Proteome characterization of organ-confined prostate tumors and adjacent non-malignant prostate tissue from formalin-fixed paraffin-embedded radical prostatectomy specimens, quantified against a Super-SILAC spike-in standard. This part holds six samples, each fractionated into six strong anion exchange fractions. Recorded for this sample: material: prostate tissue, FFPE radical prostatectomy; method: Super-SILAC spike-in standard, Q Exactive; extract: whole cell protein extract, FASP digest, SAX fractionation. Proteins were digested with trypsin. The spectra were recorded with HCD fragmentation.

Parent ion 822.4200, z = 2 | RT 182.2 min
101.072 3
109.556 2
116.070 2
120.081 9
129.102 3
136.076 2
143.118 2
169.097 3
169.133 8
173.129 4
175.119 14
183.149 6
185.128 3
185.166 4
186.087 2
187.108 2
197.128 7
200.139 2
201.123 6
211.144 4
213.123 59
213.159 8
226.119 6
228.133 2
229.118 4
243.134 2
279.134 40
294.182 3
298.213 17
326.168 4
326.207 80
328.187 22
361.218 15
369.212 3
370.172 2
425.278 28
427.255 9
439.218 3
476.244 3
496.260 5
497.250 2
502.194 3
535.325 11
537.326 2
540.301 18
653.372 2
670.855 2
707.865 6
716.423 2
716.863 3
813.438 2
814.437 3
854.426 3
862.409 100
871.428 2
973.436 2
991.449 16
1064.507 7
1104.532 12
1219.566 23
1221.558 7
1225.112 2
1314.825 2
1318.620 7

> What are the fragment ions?
169.097 → int SV-H2O
175.119 → y1
185.128 → a2
185.166 → int VL-CO
187.108 → int SV
201.123 → int DL-CO
213.123 → b2
213.159 → int VL
229.118 → int DL
243.134 → int LE
298.213 → a3
326.207 → b3
328.187 → int LVD
361.218 → y3
425.278 → b4
427.255 → int VLVD
476.244 → y4
502.194 → int PGTMD
540.301 → b5
862.409 → y8
973.436 → y9-H2O
991.449 → y9
1104.532 → y10
1219.566 → y11
1318.620 → y12

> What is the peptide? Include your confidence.
#1 [Acetyl]-AVLVDLEPGTMDSVR [very strong]

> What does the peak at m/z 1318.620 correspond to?
The ion y12 gives the peak at m/z 1318.620; it corresponds to the last 12 residues (VDLEPGTMDSVR), charge 1+.

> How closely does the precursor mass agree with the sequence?
The error is +1.1 ppm relative to the theoretical m/z of 822.4191.